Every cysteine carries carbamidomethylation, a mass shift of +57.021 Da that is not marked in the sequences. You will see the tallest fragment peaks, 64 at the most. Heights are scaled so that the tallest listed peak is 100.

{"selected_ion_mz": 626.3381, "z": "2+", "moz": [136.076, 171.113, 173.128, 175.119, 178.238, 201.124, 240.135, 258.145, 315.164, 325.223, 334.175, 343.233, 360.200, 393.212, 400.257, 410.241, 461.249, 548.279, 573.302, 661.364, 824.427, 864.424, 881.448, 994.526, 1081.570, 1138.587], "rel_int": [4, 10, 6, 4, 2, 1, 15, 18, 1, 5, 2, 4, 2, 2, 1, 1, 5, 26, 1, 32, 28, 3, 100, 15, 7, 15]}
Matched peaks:
136.08 → Y immonium
171.11 → b2
173.13 → internal-SL-CO
175.12 → y1
201.12 → internal-SL
240.14 → b3-H2O
258.15 → b3
334.18 → internal-LGY
360.20 → y3
410.24 → b5-H2O
461.25 → y4
548.28 → y5
573.30 → b6-H2O
661.36 → y6
824.43 → y7
864.42 → y8-NH3
881.45 → y8
994.53 → y9
1081.57 → y10
1138.59 → y11
Sequence: LGSLGYLSTGQR
Certainty: firm, 99%
Could also be: none found
PTMs: none; Molecular formula: C54H90N16O18; Theoretical neutral mass: 1250.6619 Da; Error: -0.2 ppm; Bonds covered: 10 of 11; Residues whose order the peaks leave open: G10-Q11

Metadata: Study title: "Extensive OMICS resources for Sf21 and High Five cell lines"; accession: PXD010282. The study covers Spodoptera frugiperda and Trichoplusia ni. Sample conditions: strain: High Five; material: cells; extract: tryptic peptides, high pH reversed-phase prefractionated; method: MaxQuant Andromeda peak list, HCD FTMS. The digestion used trypsin. The software merged each recognised isotope cluster into one peak at charge 1.